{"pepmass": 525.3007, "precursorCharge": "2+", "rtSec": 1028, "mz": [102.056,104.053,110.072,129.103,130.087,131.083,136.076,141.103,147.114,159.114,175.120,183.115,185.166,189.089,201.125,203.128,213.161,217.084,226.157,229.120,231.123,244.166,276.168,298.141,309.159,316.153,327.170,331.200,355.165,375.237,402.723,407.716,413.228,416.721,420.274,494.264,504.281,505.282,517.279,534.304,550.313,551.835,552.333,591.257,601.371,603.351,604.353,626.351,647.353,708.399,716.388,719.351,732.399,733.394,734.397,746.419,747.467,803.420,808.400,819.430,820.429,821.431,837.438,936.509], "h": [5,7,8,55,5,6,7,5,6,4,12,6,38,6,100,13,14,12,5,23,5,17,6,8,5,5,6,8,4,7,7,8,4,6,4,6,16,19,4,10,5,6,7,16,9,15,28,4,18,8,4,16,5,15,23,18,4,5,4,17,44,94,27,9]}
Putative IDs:
* IVETIYSPK, high
Modified residues: none; Elemental formula: C49H80N10O15; Precursor error: +6.1 ppm; Bond coverage: 7 of 8; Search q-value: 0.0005; Protein match: Cobalamin (Vitamin B12)-binding domain protein (DEACI_2404, A0A8S0XBX1); Taxon: Acididesulfobacillus acetoxydans; Observed mass: 1048.587 Da; Order not shown by the fragments: T4-I5
Explained peaks:
- y1, 147.114
- y2, 244.166
- y3, 331.200
- y4, 494.264
- y6, 708.399
- y7, 837.438
- y8, 936.509
- b2, 213.161
- y1-H2O, 129.103
- y1-NH3, 130.087
- y2-H2O, 226.157
- y7-H2O, 819.430
- a2, 185.166
- immonium E, 102.056
- immonium Y, 136.076
Another precursor seems to contribute: DLSEVEVTR, 2+, precursor 524.27. Ions: y1 175.120, b2 229.120, y2 276.168, b3 316.153, y3 375.237, y4 504.281, y5 603.351

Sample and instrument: The sample derives from Acididesulfobacillus acetoxydans. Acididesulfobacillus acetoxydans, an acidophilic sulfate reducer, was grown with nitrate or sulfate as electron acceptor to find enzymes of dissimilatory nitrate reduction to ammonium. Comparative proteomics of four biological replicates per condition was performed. Sample conditions: strain: DSM 29876; material: cells; medium: anoxic basal medium with glycerol and yeast extract; time: mid-exponential phase; treatment: sulfate as electron acceptor (20 mM sulfate). Digestion was done with trypsin. Instrument used: Orbitrap Exploris 480. Fragmentation used: HCD.